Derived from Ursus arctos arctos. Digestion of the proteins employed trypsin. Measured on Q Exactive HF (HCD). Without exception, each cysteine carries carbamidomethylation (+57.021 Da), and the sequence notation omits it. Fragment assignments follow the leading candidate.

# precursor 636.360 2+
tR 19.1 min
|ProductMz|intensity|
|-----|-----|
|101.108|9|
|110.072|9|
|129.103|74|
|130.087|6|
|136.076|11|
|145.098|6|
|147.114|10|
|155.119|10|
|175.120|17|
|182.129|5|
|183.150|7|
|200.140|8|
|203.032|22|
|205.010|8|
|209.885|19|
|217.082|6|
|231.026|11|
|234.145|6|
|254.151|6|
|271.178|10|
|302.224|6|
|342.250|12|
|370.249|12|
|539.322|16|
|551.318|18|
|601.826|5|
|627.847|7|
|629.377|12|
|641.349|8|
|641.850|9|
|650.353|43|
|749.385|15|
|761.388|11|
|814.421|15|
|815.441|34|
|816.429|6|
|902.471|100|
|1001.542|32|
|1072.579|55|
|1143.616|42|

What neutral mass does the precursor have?
Neutral mass: 1270.705 Da; formula: (m/z − 1.00728) × 2.

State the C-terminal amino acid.
Arginine, R.

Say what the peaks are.
mz,ion
902.471,y(9)
1072.579,y(11)
1143.616,y(12)
815.441,y(8)
1001.542,y(10)
175.120,y(1)
370.249,b(4)
342.250,a(4)
629.377,y(6)
271.178,b(3)
101.108,a(1)
200.140,b(2)
627.847,p-NH3^2
254.151,b(3)-NH3
182.129,b(2)-H2O

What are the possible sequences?
KAAVSGENAGLVR
Certainty: near certain

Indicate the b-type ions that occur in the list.
b2, b3 and b4.

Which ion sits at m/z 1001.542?
m/z 1001.542 = y(10); the last 10 residues (VSGENAGLVR), charge 1+.

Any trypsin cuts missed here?
The count is 1, after K1.